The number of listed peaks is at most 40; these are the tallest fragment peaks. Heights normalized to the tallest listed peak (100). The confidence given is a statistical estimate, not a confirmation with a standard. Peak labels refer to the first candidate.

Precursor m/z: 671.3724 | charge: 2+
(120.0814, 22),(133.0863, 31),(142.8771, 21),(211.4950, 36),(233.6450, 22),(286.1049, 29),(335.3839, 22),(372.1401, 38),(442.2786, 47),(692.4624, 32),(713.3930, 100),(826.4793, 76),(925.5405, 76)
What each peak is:
  713.39 y(6)
  826.48 y(7) +L
  925.54 y(8) +V
  286.10 b(3)-H2O
Putative peptide: TDSLVLPAQELR
ID confidence: 0.90
Formula: C58H100N16O20
Calculated monoisotopic mass: 1340.7300 Da
Share of listed intensity explained: 51%
Backbone bonds with an ion: 3 of 11
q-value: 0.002
From protein: Matrilin-3 (MATN3, A0A2B4SV97)
Taxon: Stylophora pistillata

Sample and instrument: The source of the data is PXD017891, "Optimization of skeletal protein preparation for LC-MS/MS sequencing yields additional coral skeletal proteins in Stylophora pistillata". The sample was obtained from Stylophora pistillata. Oxidatively cleaned skeleton powder decalcified in 0.5 M acetic acid, lyophilized, then desalted on 3 kDa filters or precipitated with acetone; soluble and insoluble fractions separated; S-trap trypsin digestion; nanoAcquity C18 nanoLC, Orbitrap Fusion Lumos DDA with HCD. Conditions of this sample: material: skeleton organic matrix; extract: water-insoluble organic matrix (ISOM). Protease: trypsin. Instrument | Orbitrap Fusion Lumos.